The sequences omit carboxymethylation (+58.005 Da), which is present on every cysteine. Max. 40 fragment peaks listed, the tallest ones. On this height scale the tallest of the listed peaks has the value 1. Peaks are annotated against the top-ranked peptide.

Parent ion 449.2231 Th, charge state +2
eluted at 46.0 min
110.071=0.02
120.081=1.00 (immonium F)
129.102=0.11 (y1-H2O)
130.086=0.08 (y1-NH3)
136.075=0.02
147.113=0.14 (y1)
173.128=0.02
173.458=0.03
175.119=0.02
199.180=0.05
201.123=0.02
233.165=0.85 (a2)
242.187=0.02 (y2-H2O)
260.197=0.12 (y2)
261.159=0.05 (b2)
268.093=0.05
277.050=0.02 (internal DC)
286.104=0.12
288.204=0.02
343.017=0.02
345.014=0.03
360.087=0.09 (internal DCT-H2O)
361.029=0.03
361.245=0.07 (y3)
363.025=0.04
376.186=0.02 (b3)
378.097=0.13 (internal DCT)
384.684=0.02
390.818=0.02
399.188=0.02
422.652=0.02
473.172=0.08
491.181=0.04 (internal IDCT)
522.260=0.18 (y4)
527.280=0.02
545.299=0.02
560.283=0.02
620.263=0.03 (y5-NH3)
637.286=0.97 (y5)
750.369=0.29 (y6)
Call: FIDCTLK, probability 0.99
Elemental formula: C40H64N8O13S | Precursor error: +0.3 ppm | Intensity explained: 85% | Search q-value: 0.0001 | Neutral mass: 896.432 Da

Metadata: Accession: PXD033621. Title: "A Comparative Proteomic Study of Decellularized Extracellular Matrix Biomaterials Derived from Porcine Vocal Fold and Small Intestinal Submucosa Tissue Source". Organism of origin: Sus scrofa. Experimental condition: material: vocal fold; treatment: native (not decellularized). Peptides were generated by digestion with trypsin. Note that the instrument was Orbitrap Fusion.